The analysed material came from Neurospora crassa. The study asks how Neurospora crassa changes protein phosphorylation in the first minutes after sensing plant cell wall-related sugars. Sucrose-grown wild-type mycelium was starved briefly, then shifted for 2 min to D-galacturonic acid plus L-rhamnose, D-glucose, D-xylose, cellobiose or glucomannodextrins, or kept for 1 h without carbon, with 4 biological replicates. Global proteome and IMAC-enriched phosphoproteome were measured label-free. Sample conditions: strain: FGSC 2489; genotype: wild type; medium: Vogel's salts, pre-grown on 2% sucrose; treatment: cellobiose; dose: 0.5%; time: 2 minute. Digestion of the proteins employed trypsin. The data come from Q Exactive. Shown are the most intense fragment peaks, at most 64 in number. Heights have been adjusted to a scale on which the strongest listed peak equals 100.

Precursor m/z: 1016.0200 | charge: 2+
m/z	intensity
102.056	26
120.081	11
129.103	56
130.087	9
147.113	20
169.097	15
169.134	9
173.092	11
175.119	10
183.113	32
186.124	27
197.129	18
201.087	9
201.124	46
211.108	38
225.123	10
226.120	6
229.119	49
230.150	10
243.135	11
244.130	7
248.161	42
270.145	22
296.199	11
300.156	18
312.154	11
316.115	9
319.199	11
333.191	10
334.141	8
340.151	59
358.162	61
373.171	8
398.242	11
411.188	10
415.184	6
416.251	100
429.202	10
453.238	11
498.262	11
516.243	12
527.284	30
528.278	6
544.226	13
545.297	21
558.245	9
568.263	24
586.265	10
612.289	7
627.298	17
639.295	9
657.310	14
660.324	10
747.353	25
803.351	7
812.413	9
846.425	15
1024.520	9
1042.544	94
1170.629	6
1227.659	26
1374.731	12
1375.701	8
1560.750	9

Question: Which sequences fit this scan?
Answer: EVELDAFGKPVVSDEPATK, almost certain

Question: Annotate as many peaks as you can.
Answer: 147.113 y1, 248.161 y2, 319.199 y3, 416.251 y4, 545.297 y5, 660.324 y6, 747.353 y7, 846.425 y8, 1042.544 y10, 1170.629 y11, 1227.659 y12, 1374.731 y13, 229.119 b2, 358.162 b3, 657.310 b6, 129.103 y1-H2O, 130.087 y1-NH3, 230.150 y2-H2O, 398.242 y4-H2O, 527.284 y5-H2O, 211.108 b2-H2O, 340.151 b3-H2O, 453.238 b4-H2O, 568.263 b5-H2O, 639.295 b6-H2O, 102.056 a1, 201.124 a2, 169.097 internal PA, 169.134 internal PV-CO, 173.092 internal AT, 186.124 internal GK, 197.129 internal PV, 225.123 internal EL-H2O, 243.135 internal EL, 270.145 internal PAT, 296.199 internal PVV, 300.156 internal LDA, 333.191 internal FGK, 334.141 internal DAF, 429.202 internal ELDA, 627.298 internal PVVSDE, 120.081 imm F

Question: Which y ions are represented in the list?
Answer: y1, y2, y3, y4, y5, y6, y7, y8, y10, y11, y12 and y13.

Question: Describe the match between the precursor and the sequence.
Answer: Calculation gives m/z 1016.0177, hence an error of +2.3 ppm.

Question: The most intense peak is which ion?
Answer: m/z 416.251: y4, the last 4 residues (PATK), charge 1+.